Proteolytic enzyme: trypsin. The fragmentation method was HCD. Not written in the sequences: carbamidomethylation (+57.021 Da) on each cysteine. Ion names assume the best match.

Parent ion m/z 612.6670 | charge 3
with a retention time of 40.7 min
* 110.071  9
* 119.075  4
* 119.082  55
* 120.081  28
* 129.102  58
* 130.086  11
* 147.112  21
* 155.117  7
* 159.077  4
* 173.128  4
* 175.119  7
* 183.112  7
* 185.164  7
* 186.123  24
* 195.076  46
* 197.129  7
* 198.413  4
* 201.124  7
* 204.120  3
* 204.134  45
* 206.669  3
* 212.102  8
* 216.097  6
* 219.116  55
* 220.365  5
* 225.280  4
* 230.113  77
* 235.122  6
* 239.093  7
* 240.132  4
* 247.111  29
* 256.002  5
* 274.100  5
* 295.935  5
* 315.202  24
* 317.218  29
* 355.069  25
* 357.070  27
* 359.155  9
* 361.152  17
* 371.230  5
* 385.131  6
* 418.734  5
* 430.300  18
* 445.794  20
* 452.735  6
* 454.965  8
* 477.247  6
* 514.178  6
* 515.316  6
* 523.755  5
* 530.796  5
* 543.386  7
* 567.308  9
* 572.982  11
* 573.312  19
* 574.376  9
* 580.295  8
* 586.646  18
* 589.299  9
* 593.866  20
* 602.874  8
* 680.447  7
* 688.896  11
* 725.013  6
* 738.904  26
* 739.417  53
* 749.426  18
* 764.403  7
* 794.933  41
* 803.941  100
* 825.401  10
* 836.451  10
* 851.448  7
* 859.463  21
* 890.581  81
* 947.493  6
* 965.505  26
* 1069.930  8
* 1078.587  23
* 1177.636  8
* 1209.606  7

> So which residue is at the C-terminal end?
The residue is lysine (K).

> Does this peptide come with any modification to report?
No modification to report.

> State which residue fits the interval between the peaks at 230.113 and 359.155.
The two peaks differ by 129.042; this matches glutamate (E), residue mass 129.043.

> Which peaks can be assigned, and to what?
147.112: y1, 204.134: y2, 317.218: y3, 430.300: y4, 543.386: y5, 680.447: y6, 890.581: y8, 445.794: y8++, 602.874: y11++, 688.896: y13++, 739.417: y14++, 803.941: y15++, 230.113: b2, 359.155: b3, 129.102: y1-H2O, 130.086: y1-NH3, 186.123: y2-H2O, 593.866: y11-H2O++, 794.933: y15-H2O++, 859.463: y16-NH3++, 212.102: b2-H2O, 159.077: internal-TG, 110.071: Imm-H

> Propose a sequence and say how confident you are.
TQETGDEGKPLHLLIGK
Posterior probability: 0.99

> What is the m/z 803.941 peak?
m/z 803.941, ion y15++, the last 15 residues (ETGDEGKPLHLLIGK), charge 2+.

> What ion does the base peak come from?
The ion y15++ accounts for m/z 803.941: the last 15 residues (ETGDEGKPLHLLIGK), charge 2+.